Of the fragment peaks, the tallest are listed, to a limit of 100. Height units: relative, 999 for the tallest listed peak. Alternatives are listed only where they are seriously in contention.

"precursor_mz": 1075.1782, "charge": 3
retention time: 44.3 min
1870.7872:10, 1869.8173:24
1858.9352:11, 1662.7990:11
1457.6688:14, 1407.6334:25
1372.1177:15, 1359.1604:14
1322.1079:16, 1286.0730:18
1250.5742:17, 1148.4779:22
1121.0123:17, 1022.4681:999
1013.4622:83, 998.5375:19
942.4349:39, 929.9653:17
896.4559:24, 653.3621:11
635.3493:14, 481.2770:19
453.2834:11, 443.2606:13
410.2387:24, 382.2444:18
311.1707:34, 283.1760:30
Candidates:
1) GGPVVATAASTAGGTS(+79.97)PVSSSSAASSPSSGRAPGAAK, highly likely, 85%
Modifications: phosphorylation on S16
Calculated monoisotopic mass: 3222.5154 Da
Mass error: -0.8 ppm
Intensity explained: 26%
Bonds covered: 11 of 36
Fragment assignments:
283.1760 → a4
311.1707 → b4
382.2444 → a5
410.2387 → b5
443.2606 → y5
453.2834 → a6
481.2770 → b6
635.3493 → b8-H2O
653.3621 → b8
929.9653 → y21^2
998.5375 → y11
1013.4622 → y22^2
1121.0123 → y25^2
1250.5742 → y28^2
1286.0730 → y29^2
1372.1177 → y31^2
1407.6334 → y32^2
1662.7990 → y19
1858.9352 → y21

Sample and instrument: The origin of the sample is Mus musculus. Experimental condition: material: nuclear extract; extract: GFP-trap immunoprecipitate. For digestion, trypsin was used. Setup: Q Exactive HF-X, HCD.